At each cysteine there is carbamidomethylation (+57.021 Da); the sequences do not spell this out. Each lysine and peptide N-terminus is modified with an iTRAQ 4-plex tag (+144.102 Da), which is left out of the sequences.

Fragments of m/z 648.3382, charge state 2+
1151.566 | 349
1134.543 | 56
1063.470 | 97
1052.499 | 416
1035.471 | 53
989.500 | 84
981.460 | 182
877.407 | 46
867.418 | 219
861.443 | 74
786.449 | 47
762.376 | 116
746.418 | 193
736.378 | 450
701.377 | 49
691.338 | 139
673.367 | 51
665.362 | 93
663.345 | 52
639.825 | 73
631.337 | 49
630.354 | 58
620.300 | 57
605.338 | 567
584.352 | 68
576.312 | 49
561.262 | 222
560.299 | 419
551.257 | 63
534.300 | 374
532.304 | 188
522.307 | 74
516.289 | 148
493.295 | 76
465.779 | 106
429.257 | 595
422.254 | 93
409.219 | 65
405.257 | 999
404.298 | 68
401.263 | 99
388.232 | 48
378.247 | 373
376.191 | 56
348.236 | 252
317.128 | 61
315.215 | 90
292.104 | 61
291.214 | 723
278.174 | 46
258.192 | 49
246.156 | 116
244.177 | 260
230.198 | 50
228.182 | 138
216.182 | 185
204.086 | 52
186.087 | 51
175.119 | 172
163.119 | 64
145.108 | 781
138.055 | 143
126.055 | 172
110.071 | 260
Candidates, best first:
* VANMMAEGGK | confident, 99%
Elemental formula: C48[13C]6H94N14[15N]2O16S2 | Calculated mass: 1294.6617 Da | Error: +0.1 ppm | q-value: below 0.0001 | From protein: Phospholipase B-like 1 (Plbd1, Q8VCI0) | Protein's organism: Mus musculus | Order not shown by the fragments: none
Fragment annotation:
1151.566 | 349 [n/a]
1134.543 | 56 [n/a]
1063.470 | 97 [n/a]
1052.499 | 416 [y9+]
1035.471 | 53 [y9-NH3+]
989.500 | 84 [n/a]
981.460 | 182 [y8+]
877.407 | 46 [n/a]
867.418 | 219 [y7+]
861.443 | 74 [n/a]
786.449 | 47 [n/a]
762.376 | 116 [b6+]
746.418 | 193 [n/a]
736.378 | 450 [y6+]
701.377 | 49 [n/a]
691.338 | 139 [b5+]
673.367 | 51 [n/a]
665.362 | 93 [n/a]
663.345 | 52 [a5+]
639.825 | 73 [parent-NH3++]
631.337 | 49 [n/a]
630.354 | 58 [n/a]
620.300 | 57 [n/a]
605.338 | 567 [y5+]
584.352 | 68 [n/a]
576.312 | 49 [n/a]
561.262 | 222 [n/a]
560.299 | 419 [b4+]
551.257 | 63 [n/a]
534.300 | 374 [y4+]
532.304 | 188 [a4+]
522.307 | 74 [n/a]
516.289 | 148 [y4-H2O+]
493.295 | 76 [n/a]
465.779 | 106 [n/a]
429.257 | 595 [b3+]
422.254 | 93 [n/a]
409.219 | 65 [n/a]
405.257 | 999 [y3+]
404.298 | 68 [n/a]
401.263 | 99 [a3+]
388.232 | 48 [y3-NH3+]
378.247 | 373 [n/a]
376.191 | 56 [n/a]
348.236 | 252 [y2+]
317.128 | 61 [internal ANM]
315.215 | 90 [b2+]
292.104 | 61 [n/a]
291.214 | 723 [y1+]
278.174 | 46 [n/a]
258.192 | 49 [n/a]
246.156 | 116 [n/a]
244.177 | 260 [b1+]
230.198 | 50 [n/a]
228.182 | 138 [n/a]
216.182 | 185 [a1+]
204.086 | 52 [n/a]
186.087 | 51 [internal AN]
175.119 | 172 [n/a]
163.119 | 64 [n/a]
145.108 | 781 [intact tag]
138.055 | 143 [n/a]
126.055 | 172 [n/a]
110.071 | 260 [n/a]

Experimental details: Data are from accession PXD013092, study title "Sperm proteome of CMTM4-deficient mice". The sample was obtained from Mus musculus. Experimental condition: material: sperm; itraq mix: Cmtm4 knockout and wild type. The digesting enzyme was trypsin. The experiment used Q Exactive as its mass spectrometer.